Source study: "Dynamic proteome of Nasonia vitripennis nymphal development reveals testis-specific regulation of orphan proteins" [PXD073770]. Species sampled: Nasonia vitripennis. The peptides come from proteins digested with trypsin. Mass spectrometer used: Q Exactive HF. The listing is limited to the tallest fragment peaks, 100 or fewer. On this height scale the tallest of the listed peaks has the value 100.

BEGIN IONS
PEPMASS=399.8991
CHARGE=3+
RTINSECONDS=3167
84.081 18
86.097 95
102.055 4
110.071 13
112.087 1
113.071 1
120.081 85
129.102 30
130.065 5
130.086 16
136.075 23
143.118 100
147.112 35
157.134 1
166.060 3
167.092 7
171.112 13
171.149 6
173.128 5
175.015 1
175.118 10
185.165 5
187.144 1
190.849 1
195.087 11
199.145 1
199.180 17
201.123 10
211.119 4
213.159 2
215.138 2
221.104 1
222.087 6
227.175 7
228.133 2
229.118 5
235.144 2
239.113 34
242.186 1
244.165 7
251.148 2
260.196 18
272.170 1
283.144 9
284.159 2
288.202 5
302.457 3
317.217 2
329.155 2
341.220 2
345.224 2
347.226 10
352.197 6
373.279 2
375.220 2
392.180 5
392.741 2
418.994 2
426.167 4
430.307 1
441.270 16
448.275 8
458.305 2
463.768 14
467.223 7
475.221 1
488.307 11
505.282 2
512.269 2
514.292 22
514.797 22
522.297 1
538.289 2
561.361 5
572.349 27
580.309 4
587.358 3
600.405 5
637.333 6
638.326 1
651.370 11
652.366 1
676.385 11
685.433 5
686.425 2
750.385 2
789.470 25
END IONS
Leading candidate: GITHLDLTSLK
Estimated confidence: firm
Other possibilities: none found
Modifications: none
Elemental formula: C53H92N14O17
Monoisotopic mass: 1196.6765 Da
Precursor error: -0.8 ppm
Matched intensity: 62%
Bonds covered: 9 of 10
Source protein: deoxyribose-phosphate aldolase (100113522, A0A7M7LR85)
Organism: Nasonia vitripennis
Stretches of unproven order: G1-I2
Peak assignments: [(147.112, "y1"), (260.196, "y2"), (347.226, "y3"), (448.275, "y4"), (561.361, "y5"), (676.385, "y6"), (789.470, "y7"), (463.768, "y8++"), (514.292, "y9++"), (171.112, "b2"), (522.297, "b5"), (637.333, "b6"), (129.102, "y1-H2O"), (130.086, "y1-NH3"), (242.186, "y2-H2O"), (505.282, "y9-H2O++"), (143.118, "a2"), (244.165, "a3"), (173.128, "int(SL-CO)"), (187.144, "int(IT-CO)"), (201.123, "int(SL)"), (211.119, "int(TH-CO)"), (215.138, "int(IT)"), (221.104, "int(TH-H2O)"), (229.118, "int(LD)"), (239.113, "int(TH)"), (251.148, "int(HL)"), (352.197, "int(ITH)"), (467.223, "int(THLD)"), (84.081, "imm K-NH3"), (86.097, "imm L/I"), (110.071, "imm H"), (514.797, "y9++ M+1")]